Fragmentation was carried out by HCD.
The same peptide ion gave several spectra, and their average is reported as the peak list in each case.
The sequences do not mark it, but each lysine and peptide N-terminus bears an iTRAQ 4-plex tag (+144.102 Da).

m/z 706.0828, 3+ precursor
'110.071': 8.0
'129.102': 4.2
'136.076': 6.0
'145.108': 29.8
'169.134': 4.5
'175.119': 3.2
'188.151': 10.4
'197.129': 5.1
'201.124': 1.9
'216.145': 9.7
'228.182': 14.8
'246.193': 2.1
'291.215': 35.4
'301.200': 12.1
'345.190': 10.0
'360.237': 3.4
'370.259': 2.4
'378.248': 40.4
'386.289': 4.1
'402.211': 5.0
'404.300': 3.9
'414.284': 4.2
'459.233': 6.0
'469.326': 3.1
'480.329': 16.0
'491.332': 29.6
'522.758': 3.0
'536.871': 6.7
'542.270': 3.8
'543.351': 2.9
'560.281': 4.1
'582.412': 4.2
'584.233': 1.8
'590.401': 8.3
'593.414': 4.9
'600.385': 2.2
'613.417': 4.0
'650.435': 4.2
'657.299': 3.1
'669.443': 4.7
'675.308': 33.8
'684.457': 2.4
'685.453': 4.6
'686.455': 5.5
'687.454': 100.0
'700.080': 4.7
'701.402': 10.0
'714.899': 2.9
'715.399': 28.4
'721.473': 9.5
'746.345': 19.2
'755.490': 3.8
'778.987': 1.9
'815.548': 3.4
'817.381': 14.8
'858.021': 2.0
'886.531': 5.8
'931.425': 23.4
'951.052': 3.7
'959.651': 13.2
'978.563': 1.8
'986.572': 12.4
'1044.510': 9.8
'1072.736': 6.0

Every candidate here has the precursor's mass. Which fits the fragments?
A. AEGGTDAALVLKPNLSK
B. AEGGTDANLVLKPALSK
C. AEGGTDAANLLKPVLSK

The answer is C. Matched b and y ions per candidate: 17 for A, 15 for B and 27 for C.

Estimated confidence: 0.99
Peak assignments: 145.108: tag ion; 169.134: int. PV-CO; 188.151: a1; 197.129: int. PV; 201.124: int. LS; 216.145: b1; 291.215: y1; 345.190: b2; 360.237: y2-H2O; 370.259: int. KP; 378.248: y2; 386.289: int. LK; 402.211: b3; 459.233: b4; 469.326: int. KPV; 480.329: y6^2; 491.332: y3; 536.871: y7^2; 542.270: b5-H2O; 560.281: b5; 582.412: int. LKPV; 590.401: y4; 593.414: y8^2; 613.417: int. NLLK; 650.435: y9^2; 657.299: b6-H2O; 669.443: y5-H2O; 675.308: b6; 687.454: y5; 700.080: precursor-H2O^3; 715.399: b12^2; 721.473: y11^2; 746.345: b7; 778.987: y12^2; 817.381: b8; 858.021: y14^2; 886.531: y15^2; 931.425: b9; 951.052: y16^2; 959.651: y6; 1044.510: b10; 1072.736: y7